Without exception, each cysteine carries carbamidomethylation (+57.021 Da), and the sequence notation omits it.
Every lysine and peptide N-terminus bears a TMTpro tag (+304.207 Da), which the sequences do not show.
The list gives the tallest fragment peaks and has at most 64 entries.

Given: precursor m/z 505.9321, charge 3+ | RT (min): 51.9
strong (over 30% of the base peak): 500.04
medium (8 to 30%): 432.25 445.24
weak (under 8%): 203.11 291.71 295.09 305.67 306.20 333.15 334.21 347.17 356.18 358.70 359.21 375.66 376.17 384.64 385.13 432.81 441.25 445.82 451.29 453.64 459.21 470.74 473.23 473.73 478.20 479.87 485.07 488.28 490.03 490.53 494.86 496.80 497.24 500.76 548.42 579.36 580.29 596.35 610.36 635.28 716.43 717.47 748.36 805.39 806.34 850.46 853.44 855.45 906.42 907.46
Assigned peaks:
635.28 y5
748.36 y6 +L
805.39 y7 +G
906.42 y8 +T
453.64 y8^2
473.23 b2 +AP
610.36 b3 +H
305.67 b3^2
356.18 b4^2 +T
441.25 b6^2 +GL
432.25 b6-H2O^2
500.04 precursor-H2O^3
806.34 y7 iso1
907.46 y8 iso1
Rank 1: APHTGLGCGWR (confidence 0.99)
Modified residues: only the fixed ones
Elemental formula: C60[13C]7H103N19[15N]2O17S
Monoisotopic mass: 1514.7737 Da
Bonds covered: 5 of 10
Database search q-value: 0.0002
Species: Streptomyces formicae
Residues whose order the peaks leave open: A1-P2, G7-R11

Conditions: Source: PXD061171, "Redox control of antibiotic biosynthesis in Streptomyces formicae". Sample: Streptomyces formicae. Recorded for this sample: material: whole-cell biomass; medium: SFM agar; time: 5 days growth. Proteins were cut into peptides with trypsin. Fragmentation by CID; spectra measured on Orbitrap Eclipse. MS2 resolution: low (0.5 m/z tolerance).